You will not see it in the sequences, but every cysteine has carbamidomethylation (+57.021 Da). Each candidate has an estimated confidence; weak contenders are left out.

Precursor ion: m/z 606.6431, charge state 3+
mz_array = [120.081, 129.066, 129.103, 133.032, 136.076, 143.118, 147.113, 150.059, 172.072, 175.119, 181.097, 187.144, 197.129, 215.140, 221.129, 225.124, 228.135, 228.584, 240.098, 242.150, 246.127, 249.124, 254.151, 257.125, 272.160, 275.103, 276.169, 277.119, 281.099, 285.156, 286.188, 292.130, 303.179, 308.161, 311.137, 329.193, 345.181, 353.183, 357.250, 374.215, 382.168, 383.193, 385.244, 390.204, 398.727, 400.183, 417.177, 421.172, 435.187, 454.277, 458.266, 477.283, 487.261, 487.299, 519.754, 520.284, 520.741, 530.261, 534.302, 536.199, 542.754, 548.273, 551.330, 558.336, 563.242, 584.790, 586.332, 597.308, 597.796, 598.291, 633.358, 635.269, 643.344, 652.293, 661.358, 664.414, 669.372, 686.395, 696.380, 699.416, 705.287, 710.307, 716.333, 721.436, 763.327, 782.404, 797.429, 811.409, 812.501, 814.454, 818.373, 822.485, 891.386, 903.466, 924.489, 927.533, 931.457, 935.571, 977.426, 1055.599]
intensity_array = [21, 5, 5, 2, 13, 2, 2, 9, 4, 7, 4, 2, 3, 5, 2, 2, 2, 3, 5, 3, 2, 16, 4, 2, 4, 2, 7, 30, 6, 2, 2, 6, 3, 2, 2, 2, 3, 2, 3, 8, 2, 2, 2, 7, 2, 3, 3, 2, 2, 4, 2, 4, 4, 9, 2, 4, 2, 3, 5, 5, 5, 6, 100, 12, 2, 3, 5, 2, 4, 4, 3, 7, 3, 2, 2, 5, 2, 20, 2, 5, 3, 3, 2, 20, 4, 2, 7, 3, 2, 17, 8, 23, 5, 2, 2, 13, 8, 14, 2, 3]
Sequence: YQEDVQQLQQALAQR (near certain)
Mass error: +0.4 ppm
Intensity explained: 24%
Bond coverage: 13 of 14
Species: Homo sapiens
Peak assignments: 175.119 is y1; 303.179 is y2; 374.215 is y3; 487.299 is y4; 558.336 is y5; 686.395 is y6; 814.454 is y7; 927.533 is y8; 1055.599 is y9; 292.130 is b2; 421.172 is b3; 536.199 is b4; 635.269 is b5; 763.327 is b6; 891.386 is b7; 669.372 is y6-NH3; 797.429 is y7-NH3; 633.358 is y11-NH3++; 275.103 is b2-NH3; 136.076 is imm(Y)

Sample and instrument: The sample was prepared from Homo sapiens. The proteins had been digested by trypsin. Acquired on Orbitrap Exploris 480 with HCD.